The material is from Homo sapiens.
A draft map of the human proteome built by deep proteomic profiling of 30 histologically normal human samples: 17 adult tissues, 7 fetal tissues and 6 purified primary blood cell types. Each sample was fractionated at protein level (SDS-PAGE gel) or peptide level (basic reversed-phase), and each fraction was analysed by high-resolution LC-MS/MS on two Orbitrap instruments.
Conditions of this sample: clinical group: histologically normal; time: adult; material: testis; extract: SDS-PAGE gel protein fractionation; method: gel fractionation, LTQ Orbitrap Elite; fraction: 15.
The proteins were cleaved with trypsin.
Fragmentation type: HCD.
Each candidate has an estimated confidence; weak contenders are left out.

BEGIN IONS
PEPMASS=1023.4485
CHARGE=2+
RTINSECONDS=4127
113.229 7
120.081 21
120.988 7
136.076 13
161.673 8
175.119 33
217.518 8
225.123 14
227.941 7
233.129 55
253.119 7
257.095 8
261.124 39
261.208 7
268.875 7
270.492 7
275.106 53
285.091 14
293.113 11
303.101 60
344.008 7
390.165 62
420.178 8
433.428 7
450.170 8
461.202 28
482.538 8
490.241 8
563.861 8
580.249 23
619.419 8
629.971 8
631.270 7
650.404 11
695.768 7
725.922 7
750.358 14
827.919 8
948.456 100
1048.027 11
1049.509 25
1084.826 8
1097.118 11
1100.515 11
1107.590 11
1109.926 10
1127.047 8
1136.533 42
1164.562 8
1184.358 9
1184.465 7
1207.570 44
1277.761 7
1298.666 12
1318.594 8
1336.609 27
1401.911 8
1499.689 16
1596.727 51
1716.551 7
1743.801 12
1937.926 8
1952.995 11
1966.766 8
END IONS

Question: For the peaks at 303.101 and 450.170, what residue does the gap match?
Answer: Between the peaks lies a gap of 147.069, matching phenylalanine (F), for which the residue mass is 147.068.

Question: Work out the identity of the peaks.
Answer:
m/z 120.081: immonium F
m/z 136.076: immonium Y
m/z 175.119: y1
m/z 233.129: int PY-CO
m/z 261.124: int PY
m/z 275.106: a2
m/z 285.091: b2-H2O
m/z 293.113: int YE
m/z 303.101: b2
m/z 390.165: int PYE
m/z 450.170: b3
m/z 461.202: int PYEA
m/z 580.249: y5
m/z 750.358: y7
m/z 948.456: y9
m/z 1049.509: y10
m/z 1136.533: y11
m/z 1207.570: y12
m/z 1318.594: y13-H2O
m/z 1336.609: y13
m/z 1499.689: y14
m/z 1596.727: y15
m/z 1743.801: y16

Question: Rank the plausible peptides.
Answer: (ac)-EMFPYEASTPTGISASC(cam)R
Posterior probability: 0.99

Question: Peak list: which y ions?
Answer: y1, y5, y7, y9, y10, y11, y12, y13, y14, y15 and y16.

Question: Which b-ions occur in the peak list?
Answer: b2 and b3.